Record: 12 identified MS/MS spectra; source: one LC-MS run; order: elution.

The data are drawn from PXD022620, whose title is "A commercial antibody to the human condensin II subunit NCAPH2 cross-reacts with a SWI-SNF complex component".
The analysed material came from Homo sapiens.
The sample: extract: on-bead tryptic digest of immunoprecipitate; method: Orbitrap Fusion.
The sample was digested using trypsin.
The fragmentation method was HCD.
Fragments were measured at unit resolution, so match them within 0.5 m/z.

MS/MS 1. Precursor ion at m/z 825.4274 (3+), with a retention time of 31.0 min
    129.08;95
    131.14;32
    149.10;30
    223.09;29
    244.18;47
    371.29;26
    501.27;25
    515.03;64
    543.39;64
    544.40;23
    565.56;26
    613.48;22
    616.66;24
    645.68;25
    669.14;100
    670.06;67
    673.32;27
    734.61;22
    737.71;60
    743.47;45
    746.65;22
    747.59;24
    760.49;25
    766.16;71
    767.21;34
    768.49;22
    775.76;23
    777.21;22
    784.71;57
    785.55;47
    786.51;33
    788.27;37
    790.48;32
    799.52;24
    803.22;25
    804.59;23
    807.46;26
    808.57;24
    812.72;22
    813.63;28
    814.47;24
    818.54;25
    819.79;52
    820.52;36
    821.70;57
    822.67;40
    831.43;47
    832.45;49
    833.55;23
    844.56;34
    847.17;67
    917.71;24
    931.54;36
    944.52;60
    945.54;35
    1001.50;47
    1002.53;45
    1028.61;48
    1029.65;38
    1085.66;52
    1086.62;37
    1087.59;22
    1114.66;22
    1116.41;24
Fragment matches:
y2 244.18
y9 844.56
y10 931.54
y11 1028.61
y11²⁺ 515.03
y12 1085.66
y14²⁺ 645.68
y16²⁺ 737.71
y17²⁺ 766.16
b10 760.49
b11 831.43
b12 944.52
b13 1001.50
b13²⁺ 501.27
b27²⁺ 1116.41
y1-H2O 129.08
y18-H2O²⁺ 813.63
prec-H2O³⁺ 819.79
b12 iso1 945.54
y11 iso1 1029.65
y12 iso1 1086.62
Top hit: KASGSGGGSAALGPSGFGPSGGSGTKLPK - 0.90
Formula: C105H172N32O37; Explained intensity: 39%; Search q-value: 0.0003; Protein match: Bromodomain-containing protein 2 (BRD2, P25440)

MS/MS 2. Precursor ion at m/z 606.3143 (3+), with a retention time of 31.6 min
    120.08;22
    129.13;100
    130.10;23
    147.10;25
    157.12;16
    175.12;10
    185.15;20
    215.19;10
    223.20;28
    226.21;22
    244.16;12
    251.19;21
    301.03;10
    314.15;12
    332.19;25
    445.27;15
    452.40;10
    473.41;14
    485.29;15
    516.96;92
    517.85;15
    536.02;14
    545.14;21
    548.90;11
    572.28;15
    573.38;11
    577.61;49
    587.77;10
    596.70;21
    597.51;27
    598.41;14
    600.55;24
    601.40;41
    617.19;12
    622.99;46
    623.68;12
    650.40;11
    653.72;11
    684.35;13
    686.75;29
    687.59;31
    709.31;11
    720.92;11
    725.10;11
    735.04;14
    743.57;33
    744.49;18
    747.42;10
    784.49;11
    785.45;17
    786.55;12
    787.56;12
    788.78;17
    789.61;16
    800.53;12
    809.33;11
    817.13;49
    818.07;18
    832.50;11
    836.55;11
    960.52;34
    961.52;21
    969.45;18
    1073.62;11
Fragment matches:
y1 147.10
y3²⁺ 175.12
y7 747.42
y8²⁺ 452.40
y9²⁺ 516.96
y11²⁺ 622.99
y12²⁺ 686.75
y13²⁺ 743.57
y14²⁺ 817.13
y15³⁺ 577.61
b2 185.15
b3 332.19
b4 445.27
b7 785.45
b9²⁺ 536.02
b14²⁺ 800.53
y1-H2O 129.13
b3-H2O 314.15
a2 157.12
prec-H2O³⁺ 600.55
F immonium 120.08
Top hit: SPFLKPDERAPTEMAK - 0.99
Formula: C80H129N21O25S; Explained intensity: 48%; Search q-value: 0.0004; Protein match: Splicing factor, arginine/serine-rich 19 (SCAF1, Q9H7N4)

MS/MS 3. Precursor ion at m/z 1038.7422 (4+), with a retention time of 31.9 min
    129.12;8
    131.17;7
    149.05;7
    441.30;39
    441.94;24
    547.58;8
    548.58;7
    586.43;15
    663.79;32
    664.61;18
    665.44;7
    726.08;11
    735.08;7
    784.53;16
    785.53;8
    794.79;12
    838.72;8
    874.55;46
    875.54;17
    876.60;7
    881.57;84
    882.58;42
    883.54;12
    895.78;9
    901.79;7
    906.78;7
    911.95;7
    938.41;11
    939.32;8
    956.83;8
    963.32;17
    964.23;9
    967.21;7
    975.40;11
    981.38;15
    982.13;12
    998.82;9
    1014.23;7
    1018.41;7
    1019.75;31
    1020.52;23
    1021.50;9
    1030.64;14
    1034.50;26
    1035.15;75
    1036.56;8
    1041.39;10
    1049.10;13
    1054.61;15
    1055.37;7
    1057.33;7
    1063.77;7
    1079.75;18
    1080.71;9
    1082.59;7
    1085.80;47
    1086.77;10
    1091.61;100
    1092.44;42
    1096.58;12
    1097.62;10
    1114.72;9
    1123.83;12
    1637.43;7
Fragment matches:
y5 586.43
y7 784.53
y8 881.57
y8²⁺ 441.30
y10 1096.58
y13²⁺ 735.08
y20²⁺ 1114.72
y24³⁺ 901.79
b12²⁺ 726.08
b13²⁺ 794.79
b15²⁺ 906.78
b16²⁺ 963.32
b17²⁺ 998.82
b24³⁺ 938.41
b25³⁺ 981.38
b26³⁺ 1019.75
b28³⁺ 1091.61
b29³⁺ 1123.83
b23³⁺ or y24-H2O³⁺ 895.78
prec-H2O⁴⁺ 1034.50
y7 iso1 785.53
y8 iso1 882.58
y10 iso1 1097.62
Top hit: YKNRPGLSYHYAHSHLAEEEGEDKEDSQPPTPVSQR - 0.90
Formula: C179H267N53O62; Explained intensity: 45%; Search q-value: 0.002; Protein match: Zinc finger protein ubi-d4 (DPF2, Q92785)

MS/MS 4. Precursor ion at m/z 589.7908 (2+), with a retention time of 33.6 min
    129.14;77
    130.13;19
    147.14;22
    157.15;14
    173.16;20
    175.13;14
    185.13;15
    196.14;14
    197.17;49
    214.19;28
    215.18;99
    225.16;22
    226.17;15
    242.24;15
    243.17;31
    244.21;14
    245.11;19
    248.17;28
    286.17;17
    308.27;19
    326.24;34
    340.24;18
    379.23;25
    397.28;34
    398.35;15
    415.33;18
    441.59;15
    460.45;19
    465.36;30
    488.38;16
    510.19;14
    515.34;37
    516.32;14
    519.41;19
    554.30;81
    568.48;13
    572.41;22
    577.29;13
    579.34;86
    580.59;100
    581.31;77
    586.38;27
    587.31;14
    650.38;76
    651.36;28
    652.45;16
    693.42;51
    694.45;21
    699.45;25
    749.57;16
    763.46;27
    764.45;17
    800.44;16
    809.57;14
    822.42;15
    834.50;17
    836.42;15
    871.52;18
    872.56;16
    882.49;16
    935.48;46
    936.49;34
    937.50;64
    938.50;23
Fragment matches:
y1 147.14
y2 248.17
y5 519.41
y7 693.42
y8 822.42
y9 937.50
b2 242.24
y1-H2O 129.14
y4-NH3 415.33
b2-NH3 225.16
b3-NH3 340.24
b8-H2O 800.44
a2 214.19
y6-H2O or b5-NH3 572.41
prec-H2O²⁺ 580.59
y7 iso1 694.45
y9 iso1 938.50
Top hit: QLDECASAITK - 0.90
Protein match: Structural maintenance of chromosomes protein 4 (SMC4, Q9NTJ3)

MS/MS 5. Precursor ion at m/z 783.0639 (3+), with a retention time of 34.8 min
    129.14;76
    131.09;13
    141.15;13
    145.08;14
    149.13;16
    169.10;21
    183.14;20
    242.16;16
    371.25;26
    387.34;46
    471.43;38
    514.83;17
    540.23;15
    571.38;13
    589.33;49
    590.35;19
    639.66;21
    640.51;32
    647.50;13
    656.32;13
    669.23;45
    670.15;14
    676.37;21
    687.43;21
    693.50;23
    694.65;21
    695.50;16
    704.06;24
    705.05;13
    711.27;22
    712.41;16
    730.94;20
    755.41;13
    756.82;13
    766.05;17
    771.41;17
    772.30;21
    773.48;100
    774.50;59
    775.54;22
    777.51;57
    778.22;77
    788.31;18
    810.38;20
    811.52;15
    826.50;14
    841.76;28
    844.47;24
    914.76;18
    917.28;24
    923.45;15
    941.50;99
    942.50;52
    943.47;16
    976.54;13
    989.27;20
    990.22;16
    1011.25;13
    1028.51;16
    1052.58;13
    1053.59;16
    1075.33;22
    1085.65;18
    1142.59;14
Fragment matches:
y3²⁺ 131.09
y7 589.33
y8 676.37
y9 773.48
y9²⁺ 387.34
y10 844.47
y11 941.50
y11²⁺ 471.43
y12 1028.51
y12²⁺ 514.83
y13 1085.65
y14 1142.59
y23²⁺ 989.27
y24²⁺ 1053.59
b2 242.16
b3 371.25
b15²⁺ 704.06
b17²⁺ 788.31
y1-H2O 129.14
y9-H2O 755.41
y11-H2O 923.45
prec-H2O³⁺ 777.51
y7 iso1 590.35
y9 iso1 774.50
y11 iso1 942.50
Top hit: LKEPGPPLASSQGGSPAPSPAGCGGK - 0.90
Protein match: Male-specific lethal 1 homolog (MSL1, Q68DK7)

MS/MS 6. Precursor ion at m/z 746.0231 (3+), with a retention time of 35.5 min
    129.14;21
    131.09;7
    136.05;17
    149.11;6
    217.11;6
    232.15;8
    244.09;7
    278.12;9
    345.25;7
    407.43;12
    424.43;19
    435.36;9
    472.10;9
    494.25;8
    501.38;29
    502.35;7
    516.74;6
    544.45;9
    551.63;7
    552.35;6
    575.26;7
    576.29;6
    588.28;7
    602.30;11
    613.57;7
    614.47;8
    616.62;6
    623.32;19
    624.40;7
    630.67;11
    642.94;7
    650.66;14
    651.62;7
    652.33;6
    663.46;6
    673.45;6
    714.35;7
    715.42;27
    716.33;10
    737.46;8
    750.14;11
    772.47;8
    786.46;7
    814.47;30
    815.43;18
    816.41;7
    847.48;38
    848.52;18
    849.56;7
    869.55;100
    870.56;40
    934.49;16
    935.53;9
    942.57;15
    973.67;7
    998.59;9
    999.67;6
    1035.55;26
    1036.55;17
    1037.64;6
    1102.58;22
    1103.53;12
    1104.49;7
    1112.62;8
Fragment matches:
y7 663.46
y9 847.48
y9²⁺ 424.43
y10 934.49
y11 1035.55
b5 602.30
b6 715.42
b7 814.47
b8 942.57
b8²⁺ 472.10
b10 1102.58
b12-H2O²⁺ 642.94
a7 786.46
a1 or y1-H2O 129.14
b6 iso1 716.33
b7 iso1 815.43
y9 iso1 848.52
y10 iso1 935.53
y11 iso1 1036.55
b10 iso1 1103.53
Top hit: RQDSDLVQCGVTSPSSAEATGK - 0.90
Protein match: Chromobox protein homolog 8 (CBX8, Q9HC52)

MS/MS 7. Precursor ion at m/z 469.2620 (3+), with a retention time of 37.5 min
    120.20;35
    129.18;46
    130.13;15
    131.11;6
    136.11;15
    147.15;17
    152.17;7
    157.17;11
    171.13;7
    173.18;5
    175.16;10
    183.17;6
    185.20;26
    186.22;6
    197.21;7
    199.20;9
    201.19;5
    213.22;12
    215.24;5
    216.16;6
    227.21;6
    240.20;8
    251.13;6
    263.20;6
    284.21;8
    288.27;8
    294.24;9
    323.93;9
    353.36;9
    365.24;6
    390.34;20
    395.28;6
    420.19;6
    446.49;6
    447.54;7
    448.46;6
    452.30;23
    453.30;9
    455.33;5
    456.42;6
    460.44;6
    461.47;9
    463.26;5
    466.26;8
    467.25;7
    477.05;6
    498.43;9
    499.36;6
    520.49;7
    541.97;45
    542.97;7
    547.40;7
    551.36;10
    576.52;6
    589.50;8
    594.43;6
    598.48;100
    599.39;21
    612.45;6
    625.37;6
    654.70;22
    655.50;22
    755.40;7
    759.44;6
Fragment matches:
y1 147.15
y2 294.24
y3 365.24
y4 452.30
y5 551.36
b5 612.45
b2-NH3 240.20
b4-NH3 466.26
b5-H2O 594.43
y1-H2O or b2²⁺ 129.18
F immonium 120.20
y4 iso1 453.30
Top hit: QKLLEENVSAFK - 0.99
Formula: C63H104N16O20; Explained intensity: 24%; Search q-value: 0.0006; Protein match: Structural maintenance of chromosomes protein 4 (SMC4, Q9NTJ3)

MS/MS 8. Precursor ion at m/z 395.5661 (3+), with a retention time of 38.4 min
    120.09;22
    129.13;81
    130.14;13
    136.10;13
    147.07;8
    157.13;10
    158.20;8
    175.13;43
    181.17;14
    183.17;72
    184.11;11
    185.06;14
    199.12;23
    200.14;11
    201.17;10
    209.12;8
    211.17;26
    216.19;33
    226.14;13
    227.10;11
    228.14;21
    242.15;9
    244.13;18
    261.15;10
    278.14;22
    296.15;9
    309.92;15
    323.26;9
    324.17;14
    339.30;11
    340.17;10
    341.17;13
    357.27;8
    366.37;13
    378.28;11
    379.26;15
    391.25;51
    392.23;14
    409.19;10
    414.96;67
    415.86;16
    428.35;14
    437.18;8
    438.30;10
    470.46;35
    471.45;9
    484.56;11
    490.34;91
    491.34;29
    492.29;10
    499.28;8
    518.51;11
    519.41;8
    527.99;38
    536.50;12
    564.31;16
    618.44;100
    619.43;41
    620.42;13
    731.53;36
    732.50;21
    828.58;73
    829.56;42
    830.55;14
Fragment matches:
y1 175.13
y2 278.14
y3 391.25
y4 490.34
y5 618.44
y5²⁺ 309.92
y6 731.53
y6²⁺ 366.37
y7 828.58
y7²⁺ 414.96
y9²⁺ 536.50
b2 228.14
b3 357.27
y1-H2O 157.13
y2-NH3 261.15
b2-NH3 211.17
b4-NH3 437.18
b6-H2O²⁺ or b3-H2O 339.30
y3 iso1 392.23
y4 iso1 491.34
y5 iso1 619.43
y6 iso1 732.50
y7 iso1 829.56
Top hit: LNEPIKVLCR - 0.90
Protein match: Structural maintenance of chromosomes protein 4 (SMC4, Q9NTJ3)

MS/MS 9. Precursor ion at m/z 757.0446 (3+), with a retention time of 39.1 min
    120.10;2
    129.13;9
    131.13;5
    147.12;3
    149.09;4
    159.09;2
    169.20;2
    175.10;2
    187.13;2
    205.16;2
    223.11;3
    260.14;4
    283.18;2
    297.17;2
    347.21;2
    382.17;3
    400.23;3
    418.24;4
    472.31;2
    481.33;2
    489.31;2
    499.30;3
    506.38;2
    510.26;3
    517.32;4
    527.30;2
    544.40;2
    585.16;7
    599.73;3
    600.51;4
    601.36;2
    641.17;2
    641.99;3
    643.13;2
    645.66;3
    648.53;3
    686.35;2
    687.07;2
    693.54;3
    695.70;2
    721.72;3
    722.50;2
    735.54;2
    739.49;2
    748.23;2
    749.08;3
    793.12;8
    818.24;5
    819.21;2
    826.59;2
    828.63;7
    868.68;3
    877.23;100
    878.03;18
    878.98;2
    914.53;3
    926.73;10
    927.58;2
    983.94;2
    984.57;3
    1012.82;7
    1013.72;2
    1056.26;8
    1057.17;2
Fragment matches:
y1 175.10
y4 544.40
y8 914.53
y16²⁺ 793.12
y17²⁺ 828.63
y18²⁺ 877.23
y19²⁺ 926.73
y21²⁺ 1012.82
y22²⁺ 1056.26
b2 159.09
b5 418.24
b6 517.32
b5-H2O 400.23
b6-H2O 499.30
a2 131.13
Top hit: ASSGDVPAAAASAVAEPASDVNRR - 0.99
Formula: C92H153N31O36; Explained intensity: 53%; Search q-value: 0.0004; Protein match: Isoform 2 of Bromodomain-containing protein 1 (BRD1, O95696-2)

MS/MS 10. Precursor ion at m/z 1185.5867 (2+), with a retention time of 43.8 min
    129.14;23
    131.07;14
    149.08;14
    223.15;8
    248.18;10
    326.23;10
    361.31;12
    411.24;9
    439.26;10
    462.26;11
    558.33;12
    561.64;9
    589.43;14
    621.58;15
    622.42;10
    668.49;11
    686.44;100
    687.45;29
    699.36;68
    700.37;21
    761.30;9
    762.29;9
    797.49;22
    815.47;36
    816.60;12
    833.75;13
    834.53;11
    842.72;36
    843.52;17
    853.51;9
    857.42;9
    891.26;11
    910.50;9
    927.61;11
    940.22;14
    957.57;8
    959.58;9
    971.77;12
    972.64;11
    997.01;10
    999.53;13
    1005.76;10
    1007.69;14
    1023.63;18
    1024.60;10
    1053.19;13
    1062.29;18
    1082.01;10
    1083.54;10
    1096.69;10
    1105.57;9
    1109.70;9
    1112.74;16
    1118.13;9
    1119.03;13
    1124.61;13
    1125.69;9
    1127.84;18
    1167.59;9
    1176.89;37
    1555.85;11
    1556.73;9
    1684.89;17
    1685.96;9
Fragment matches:
y2 248.18
y3 361.31
y5 589.43
y6 686.44
y7 815.47
b6 699.36
b8 853.51
b9 910.50
b10 1023.63
b11 1124.61
b16 1555.85
b17 1684.89
b17²⁺ 842.72
b19²⁺ 940.22
b21²⁺ 1062.29
b22²⁺ 1112.74
y1-H2O 129.14
y6-H2O 668.49
y7-H2O 797.49
b4-NH3 411.24
prec-H2O²⁺ 1176.89
y6 iso1 687.45
b6 iso1 700.37
y7 iso1 816.60
b10 iso1 1024.60
b11 iso1 1125.69
b16 iso1 1556.73
b17 iso1 1685.96
Top hit: LGQERDPGGITAGSTDEPPMLTK - 0.99
Formula: C99H164N28O37S; Explained intensity: 60%; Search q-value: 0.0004; Protein match: B-cell CLL/lymphoma 7 protein family member C (BCL7C, Q8WUZ0)

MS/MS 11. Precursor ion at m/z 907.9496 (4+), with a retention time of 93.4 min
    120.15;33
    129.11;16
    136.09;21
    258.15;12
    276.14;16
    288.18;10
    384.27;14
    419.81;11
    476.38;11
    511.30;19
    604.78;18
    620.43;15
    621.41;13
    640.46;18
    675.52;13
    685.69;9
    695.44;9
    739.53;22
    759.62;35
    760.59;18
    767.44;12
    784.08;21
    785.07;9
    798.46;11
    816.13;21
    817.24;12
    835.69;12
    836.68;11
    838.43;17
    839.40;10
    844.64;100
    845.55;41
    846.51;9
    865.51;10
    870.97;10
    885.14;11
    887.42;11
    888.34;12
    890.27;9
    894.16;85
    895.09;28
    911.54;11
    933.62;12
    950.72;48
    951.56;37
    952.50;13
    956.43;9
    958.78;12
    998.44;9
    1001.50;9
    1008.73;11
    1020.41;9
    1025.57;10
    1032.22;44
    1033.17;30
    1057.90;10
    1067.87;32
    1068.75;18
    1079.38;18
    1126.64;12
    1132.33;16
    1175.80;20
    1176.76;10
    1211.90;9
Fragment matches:
y4 511.30
y6 695.44
y7 798.46
y8 911.54
y9 1025.57
y10 1126.64
y13²⁺ 759.62
y14²⁺ 816.13
y15²⁺ 844.64
y16²⁺ 894.16
y17²⁺ 950.72
y18²⁺ 1032.22
y19²⁺ 1067.87
y20²⁺ 1132.33
y21²⁺ 1175.80
b2 276.14
b6 620.43
b7 767.44
b8 838.43
b16²⁺ 865.51
y16-H2O²⁺ 885.14
b2-H2O 258.15
y21³⁺ or b15²⁺ 784.08
F immonium 120.15
Y immonium 136.09
b8 iso1 839.40
Top hit: FQSSAVM[+15.9949]ALQEASEAYLVGLFEDTNLCAIHAKR - 0.90
Protein match: Histone H3.2 (H3C15, Q71DI3)

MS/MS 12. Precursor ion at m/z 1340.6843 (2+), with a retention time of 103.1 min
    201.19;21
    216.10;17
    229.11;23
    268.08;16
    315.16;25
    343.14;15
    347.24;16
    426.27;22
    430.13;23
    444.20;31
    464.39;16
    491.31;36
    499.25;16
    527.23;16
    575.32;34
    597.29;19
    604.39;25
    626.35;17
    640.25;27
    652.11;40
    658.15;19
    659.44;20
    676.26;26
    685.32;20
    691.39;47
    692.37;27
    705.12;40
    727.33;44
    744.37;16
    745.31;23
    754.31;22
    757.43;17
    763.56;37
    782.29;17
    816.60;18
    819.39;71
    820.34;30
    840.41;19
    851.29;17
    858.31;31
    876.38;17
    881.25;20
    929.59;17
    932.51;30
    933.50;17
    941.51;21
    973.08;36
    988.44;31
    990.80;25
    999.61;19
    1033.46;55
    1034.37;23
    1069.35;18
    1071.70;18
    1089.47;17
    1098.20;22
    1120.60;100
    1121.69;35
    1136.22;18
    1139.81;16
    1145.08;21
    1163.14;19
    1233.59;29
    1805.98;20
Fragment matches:
y4 491.31
y5 604.39
y6 691.39
y7 819.39
y8 932.51
y9 1033.46
y10 1120.60
y11 1233.59
b2 229.11
b4 444.20
b5 575.32
b6 676.26
b8 876.38
b4-H2O 426.27
b6-H2O 658.15
b7-H2O 745.31
b8-H2O 858.31
a2 201.19
y6 iso1 692.37
y7 iso1 820.34
y8 iso1 933.50
y9 iso1 1034.37
y10 iso1 1121.69
Top hit: DLSQMTSITQNDIISTLQSLNMVK - 0.99
Formula: C112H194N30O41S2; Explained intensity: 47%; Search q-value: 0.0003; Protein match: Histone acetyltransferase KAT8 (KAT8, Q9H7Z6)